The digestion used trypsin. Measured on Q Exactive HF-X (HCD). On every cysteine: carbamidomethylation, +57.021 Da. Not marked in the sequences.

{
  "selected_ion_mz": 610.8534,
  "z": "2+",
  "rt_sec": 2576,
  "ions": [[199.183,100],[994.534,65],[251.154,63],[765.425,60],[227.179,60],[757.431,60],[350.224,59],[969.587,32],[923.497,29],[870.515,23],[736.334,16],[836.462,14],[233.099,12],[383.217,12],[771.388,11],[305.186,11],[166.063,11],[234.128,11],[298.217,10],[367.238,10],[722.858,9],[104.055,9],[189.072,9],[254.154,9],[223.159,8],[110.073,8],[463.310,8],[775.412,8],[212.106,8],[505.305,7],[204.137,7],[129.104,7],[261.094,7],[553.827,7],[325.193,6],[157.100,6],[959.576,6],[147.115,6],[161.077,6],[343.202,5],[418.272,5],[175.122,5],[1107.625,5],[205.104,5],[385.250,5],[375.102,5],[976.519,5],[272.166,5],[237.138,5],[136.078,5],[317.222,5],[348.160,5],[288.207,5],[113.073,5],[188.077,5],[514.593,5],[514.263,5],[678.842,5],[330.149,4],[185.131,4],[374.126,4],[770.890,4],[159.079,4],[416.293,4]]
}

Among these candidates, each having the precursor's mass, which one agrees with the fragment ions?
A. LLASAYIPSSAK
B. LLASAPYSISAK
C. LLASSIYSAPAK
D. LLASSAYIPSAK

Result: B, LLASAPYSISAK. Counting the matched b and y ions gives 11 for A, 13 for B, 8 for C and 9 for D.

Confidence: very likely, 90%
Fragment annotation: 129.104 [y1-H2O], 136.078 [Y immonium], 147.115 [y1], 159.079 [int. AS], 185.131 [int. LA], 199.183 [a2], 227.179 [b2], 254.154 [int. LAS-H2O], 272.166 [int. LAS], 298.217 [b3], 305.186 [y3], 330.149 [int. PYS-H2O], 343.202 [int. LASA], 348.160 [int. PYS], 367.238 [b4-H2O], 383.217 [y7++], 385.250 [b4], 418.272 [y4], 505.305 [y5], 765.425 [y7], 836.462 [y8], 923.497 [y9], 976.519 [y10-H2O], 994.534 [y10], 1107.625 [y11]